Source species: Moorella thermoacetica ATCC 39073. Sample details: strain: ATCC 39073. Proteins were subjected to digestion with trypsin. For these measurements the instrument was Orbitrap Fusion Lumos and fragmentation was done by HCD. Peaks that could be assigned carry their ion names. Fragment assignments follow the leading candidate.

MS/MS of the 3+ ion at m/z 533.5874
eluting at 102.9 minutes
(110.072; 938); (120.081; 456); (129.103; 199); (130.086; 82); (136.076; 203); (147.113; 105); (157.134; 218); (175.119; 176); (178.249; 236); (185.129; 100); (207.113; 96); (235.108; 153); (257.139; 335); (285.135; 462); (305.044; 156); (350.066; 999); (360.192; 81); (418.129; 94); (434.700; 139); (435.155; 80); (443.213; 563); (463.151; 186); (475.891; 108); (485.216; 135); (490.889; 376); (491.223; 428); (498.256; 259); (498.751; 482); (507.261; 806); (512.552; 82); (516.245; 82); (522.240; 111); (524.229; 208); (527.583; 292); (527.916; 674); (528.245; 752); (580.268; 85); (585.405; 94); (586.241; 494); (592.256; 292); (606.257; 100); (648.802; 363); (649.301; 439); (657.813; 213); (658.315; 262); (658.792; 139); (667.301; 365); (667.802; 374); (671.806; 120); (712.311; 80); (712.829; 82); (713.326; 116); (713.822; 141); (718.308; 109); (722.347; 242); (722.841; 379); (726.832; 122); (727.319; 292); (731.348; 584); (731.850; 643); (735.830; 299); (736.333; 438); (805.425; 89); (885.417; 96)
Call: no peptide assigned